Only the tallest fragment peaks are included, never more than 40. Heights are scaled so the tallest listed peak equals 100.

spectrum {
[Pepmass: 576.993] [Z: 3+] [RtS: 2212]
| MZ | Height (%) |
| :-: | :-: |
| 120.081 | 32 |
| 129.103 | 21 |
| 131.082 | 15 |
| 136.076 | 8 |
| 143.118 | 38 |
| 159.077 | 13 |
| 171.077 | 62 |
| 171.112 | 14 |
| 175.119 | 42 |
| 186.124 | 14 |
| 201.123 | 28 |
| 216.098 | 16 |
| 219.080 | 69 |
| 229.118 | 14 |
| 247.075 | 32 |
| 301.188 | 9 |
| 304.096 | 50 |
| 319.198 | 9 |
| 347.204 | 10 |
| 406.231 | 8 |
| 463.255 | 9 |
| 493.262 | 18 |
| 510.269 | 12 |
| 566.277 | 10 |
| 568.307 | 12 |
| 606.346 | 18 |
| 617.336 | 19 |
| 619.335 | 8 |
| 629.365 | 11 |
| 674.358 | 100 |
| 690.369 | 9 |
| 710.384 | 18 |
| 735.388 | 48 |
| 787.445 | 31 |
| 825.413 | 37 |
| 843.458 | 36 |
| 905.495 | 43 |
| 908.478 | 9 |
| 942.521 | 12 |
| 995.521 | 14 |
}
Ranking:
- [Carbamidomethyl]-IKSSVGVDVIGGNVATR: 65%
- IK[Carbamidomethyl]SSVGVDVIGGNVATR: 15%
These differ only in where the modification sits.
Organism: Streptomyces peucetius
Identified fragments for the leading candidate:
ion	m/z
y1	175.119
y3	347.204
y6	617.336
y7	674.358
y8	787.445
b1	171.112
b6	629.365
b8	843.458
b9	942.521
b9-17^2	463.255
a1	143.118

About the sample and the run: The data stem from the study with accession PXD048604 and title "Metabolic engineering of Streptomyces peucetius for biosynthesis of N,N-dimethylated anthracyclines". Source species: Streptomyces peucetius subsp. caesius. Proteolysis was carried out with trypsin. Acquired on Q Exactive HF with HCD.